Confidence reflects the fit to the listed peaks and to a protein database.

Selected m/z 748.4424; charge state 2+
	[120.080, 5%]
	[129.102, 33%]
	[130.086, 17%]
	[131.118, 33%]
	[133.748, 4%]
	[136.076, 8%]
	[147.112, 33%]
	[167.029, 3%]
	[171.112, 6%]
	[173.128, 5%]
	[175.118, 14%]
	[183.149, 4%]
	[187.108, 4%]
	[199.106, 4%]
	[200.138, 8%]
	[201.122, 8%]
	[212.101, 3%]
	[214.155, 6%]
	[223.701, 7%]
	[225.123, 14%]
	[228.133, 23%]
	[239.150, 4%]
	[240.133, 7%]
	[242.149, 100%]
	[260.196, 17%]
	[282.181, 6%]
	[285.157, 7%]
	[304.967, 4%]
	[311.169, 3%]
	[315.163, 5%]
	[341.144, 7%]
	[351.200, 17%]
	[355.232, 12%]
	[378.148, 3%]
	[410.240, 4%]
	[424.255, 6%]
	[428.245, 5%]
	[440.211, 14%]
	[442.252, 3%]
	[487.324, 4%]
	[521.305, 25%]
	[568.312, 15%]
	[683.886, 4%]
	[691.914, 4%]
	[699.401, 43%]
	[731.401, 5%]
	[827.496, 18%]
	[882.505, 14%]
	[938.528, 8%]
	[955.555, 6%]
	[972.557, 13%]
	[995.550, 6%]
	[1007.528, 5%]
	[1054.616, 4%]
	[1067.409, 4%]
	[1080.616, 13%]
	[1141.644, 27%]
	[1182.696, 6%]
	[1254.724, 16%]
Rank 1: LQLSVQKPDQVIK
Est. probability: 99%
Modifications: none | Elemental formula: C67H118N18O20 | Mass error: -4.5 ppm | Share of listed intensity explained: 62% | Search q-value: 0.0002 | Residues the ladder does not order: P8-D9, Q10-V11
Peak identities:
147.11: y1+
260.20: y2+
487.32: y4+
699.40: y6+
827.50: y7+
955.56: y8+
1054.62: y9+
1141.64: y10+
1254.72: y11+
691.91: y12++
242.15: b2+
355.23: b3+
129.10: y1-H2O+
130.09: y1-NH3+
938.53: y8-NH3+
225.12: b2-NH3+
424.26: b4-H2O+
214.16: a2+
173.13: internal-LS-CO
187.11: internal-SV
200.14: internal-VQ-CO
201.12: internal-LS
228.13: internal-VQ
315.16: internal-SVQ
341.14: internal-PDQ
440.21: internal-PDQV

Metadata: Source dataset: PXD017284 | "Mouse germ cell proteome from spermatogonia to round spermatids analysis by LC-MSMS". Biological source: Mus musculus. The sample: material: male germ cells; fraction: fraction 4. The peptides result from digestion with trypsin. Spectra from Q Exactive HF, fragmentation method HCD.